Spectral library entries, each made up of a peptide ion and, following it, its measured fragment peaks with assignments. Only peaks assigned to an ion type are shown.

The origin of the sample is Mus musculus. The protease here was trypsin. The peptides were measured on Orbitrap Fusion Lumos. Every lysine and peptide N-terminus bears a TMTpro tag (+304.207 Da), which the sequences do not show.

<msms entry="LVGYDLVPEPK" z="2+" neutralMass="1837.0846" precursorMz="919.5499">
<mzs>305.213 390.302 418.297 451.318 517.364 548.370 574.386 709.452 737.447 756.449 774.464 852.475 873.531 937.559 965.559 1036.631 1064.626 1290.717</mzs>
<intensities>13 14 40 12 23 95 10 6 8 3 100 63 11 10 45 7 56 6</intensities>
<annotation>"intact tag" "a1" "b1" "y1" "b2" "y2" "b3" "a4" "b4" "y4-H2O" "y4" "b5" "y5" "a6" "b6" "a7" "b7" "b9"</annotation>
</msms>
Certainty: firm, 99%

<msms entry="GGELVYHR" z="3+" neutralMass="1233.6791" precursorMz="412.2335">
<mzs>110.071 112.087 136.075 158.092 175.118 238.123 273.134 287.656 295.150 301.128 305.213 312.177 362.234 400.197 419.256 458.213 475.239 520.303 548.297 557.284 574.307 633.387 661.381 687.392 760.448</mzs>
<intensities>30 2 18 5 42 6 4 3 11 14 11 24 12 3 31 6 64 26 100 2 33 11 32 6 3</intensities>
<annotation>"Imm-H" "Imm-R-NH3" "Imm-Y" "y1-NH3" "y1" "y3^2" "internal YH-CO" "y4^2" "y2-NH3" "internal YH" "intact tag" "y2" "b1" "internal VYH" "b2" "y3-NH3" "y3" "a3" "b3" "y4-NH3" "y4" "a4" "b4" "y5" "b5"</annotation>
</msms>
Certainty: firm, 99%